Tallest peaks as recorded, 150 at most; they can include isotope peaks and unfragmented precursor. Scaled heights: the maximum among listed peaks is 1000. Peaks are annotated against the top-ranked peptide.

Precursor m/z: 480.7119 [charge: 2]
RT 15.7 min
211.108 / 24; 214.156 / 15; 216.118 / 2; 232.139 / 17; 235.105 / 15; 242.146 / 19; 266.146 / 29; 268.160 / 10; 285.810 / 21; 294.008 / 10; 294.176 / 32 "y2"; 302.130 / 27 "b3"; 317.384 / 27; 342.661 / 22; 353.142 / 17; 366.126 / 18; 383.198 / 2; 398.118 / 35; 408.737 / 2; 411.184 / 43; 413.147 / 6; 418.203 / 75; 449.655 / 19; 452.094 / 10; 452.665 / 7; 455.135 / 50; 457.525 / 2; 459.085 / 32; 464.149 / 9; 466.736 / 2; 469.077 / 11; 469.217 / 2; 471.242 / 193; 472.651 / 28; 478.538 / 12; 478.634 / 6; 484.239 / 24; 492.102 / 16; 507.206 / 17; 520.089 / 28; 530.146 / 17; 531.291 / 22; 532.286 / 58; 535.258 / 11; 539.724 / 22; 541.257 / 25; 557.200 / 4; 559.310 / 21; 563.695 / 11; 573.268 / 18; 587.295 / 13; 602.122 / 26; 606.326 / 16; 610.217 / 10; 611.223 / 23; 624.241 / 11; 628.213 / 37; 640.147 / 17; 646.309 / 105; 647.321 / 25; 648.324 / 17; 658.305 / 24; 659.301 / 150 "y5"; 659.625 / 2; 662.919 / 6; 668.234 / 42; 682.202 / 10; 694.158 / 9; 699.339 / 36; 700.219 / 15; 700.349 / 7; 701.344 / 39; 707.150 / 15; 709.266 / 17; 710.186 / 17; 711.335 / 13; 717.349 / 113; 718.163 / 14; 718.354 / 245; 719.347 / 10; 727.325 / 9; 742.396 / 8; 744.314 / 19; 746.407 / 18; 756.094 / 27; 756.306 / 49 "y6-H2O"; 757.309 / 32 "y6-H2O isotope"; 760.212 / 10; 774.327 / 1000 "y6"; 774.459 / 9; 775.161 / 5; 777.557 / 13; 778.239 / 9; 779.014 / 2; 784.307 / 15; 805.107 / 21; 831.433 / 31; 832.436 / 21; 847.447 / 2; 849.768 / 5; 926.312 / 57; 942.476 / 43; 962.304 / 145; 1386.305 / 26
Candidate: SVDSYDFK
Match probability: 0.65
Other possibilities: none in contention
Precursor neutral mass: 959.409 Da

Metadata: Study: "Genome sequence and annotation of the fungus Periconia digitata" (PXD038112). Species sampled: Periconia digitata. Recorded for this sample: strain: Y3 (CNCM I-4278); material: mycelium. Cleavage enzyme: trypsin. Instrument | timsTOF Pro.